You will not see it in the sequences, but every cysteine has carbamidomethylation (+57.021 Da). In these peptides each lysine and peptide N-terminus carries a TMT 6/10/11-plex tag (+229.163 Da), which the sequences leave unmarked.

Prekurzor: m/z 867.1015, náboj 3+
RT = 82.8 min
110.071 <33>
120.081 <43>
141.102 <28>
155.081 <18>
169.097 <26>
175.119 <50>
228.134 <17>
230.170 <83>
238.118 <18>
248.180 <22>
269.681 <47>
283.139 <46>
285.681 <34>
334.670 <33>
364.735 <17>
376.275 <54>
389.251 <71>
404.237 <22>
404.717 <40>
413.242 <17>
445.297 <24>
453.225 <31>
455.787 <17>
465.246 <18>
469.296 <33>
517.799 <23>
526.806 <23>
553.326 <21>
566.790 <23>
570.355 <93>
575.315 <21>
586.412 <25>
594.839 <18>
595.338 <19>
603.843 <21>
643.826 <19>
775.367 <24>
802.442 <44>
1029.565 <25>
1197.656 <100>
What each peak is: 141.102: int(PA-CO), 169.097: int(PA), 175.119: y1, 228.134: int(IN), 230.170: intact tag, 283.139: int(PAN), 285.681: b3-H3PO4²⁺, 334.670: b3²⁺, 389.251: y3, 413.242: b6-H3PO4²⁺, 453.225: b6-H2O²⁺, 526.806: b8-H3PO4²⁺, 566.790: b8-H2O²⁺, 570.355: b3-H3PO4, 575.315: y5, 802.442: y7, 1029.565: y9, 1197.656: y11
ID: TRT[+79.9663]PASINAT[+79.9663]PANINLADLTR (confidence 50%) or TRT[+79.9663]PAS[+79.9663]INATPANINLADLTR (confidence 20%) or T[+79.9663]RTPASINAT[+79.9663]PANINLADLTR (confidence 15%) or none of these (confidence 15%)
The site of the modification is ambiguous.
Protein match: Transcription elongation factor SPT6 (SUPT6H, Q7KZ85); Location: 1530-1550; Taxon: Homo sapiens

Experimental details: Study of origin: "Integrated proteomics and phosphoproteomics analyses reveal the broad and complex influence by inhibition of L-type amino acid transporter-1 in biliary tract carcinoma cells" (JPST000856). The material is from Homo sapiens. Sample details: strain: HuCCT1; material: biliary tract cancer cells; extract: IMAC phosphopeptide enrichment. The peptides result from digestion with trypsin. Instrument of acquisition: Q Exactive.